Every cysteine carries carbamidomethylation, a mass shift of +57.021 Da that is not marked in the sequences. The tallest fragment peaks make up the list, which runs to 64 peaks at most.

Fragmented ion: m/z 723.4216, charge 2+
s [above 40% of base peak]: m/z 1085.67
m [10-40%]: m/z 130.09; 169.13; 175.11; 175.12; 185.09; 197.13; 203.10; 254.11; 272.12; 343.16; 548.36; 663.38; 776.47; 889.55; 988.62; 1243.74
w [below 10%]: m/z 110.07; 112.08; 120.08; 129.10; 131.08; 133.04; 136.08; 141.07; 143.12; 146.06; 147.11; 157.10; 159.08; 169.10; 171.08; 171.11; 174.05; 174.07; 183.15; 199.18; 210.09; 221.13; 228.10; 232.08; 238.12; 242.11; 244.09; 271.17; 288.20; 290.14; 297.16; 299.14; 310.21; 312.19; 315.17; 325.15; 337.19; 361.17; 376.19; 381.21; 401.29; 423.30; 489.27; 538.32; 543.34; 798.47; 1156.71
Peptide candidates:
1. TTSAPVLLDFLIR - good, 90%
2. TTSAPVLIDFLIR - speculative, 10%
Leucine and isoleucine cannot be told apart here.
Modified residues: none | Formula: C67H112N16O19 | Bonds covered: 11 of 12 | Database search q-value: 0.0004 | Order not fixed by the main ion series: none
What each peak is for the first candidate:
mz,ion
175.12,y1
288.20,y2
401.29,y3
548.36,y4
663.38,y5
776.47,y6
889.55,y7
988.62,y8
1085.67,y9
543.34,y9^2+
1156.71,y10
1243.74,y11
203.10,b2
290.14,b3
361.17,b4
271.17,y2-17
185.09,b2-18
272.12,b3-18
343.16,b4-18
175.11,a2
131.08,internal SA-28
141.07,internal SA-18
159.08,internal SA
169.10,internal AP
169.13,internal PV-28
197.13,internal PV
310.21,internal PVL
376.19,internal LDF
423.30,internal PVLL
489.27,internal LLDF
538.32,internal PVLLD
120.08,imm(F)

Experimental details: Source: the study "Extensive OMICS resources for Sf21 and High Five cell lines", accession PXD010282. The study's record names Spodoptera frugiperda and Trichoplusia ni. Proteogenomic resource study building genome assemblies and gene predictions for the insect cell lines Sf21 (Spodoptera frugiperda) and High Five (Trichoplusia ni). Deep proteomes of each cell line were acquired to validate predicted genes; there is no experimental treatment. Experimental condition: strain: Sf21; material: cells; extract: tryptic peptides, high pH reversed-phase prefractionated; method: MaxQuant Andromeda peak list, HCD FTMS. Proteins were proteolysed with trypsin. The software merged each recognised isotope cluster into one peak at charge 1.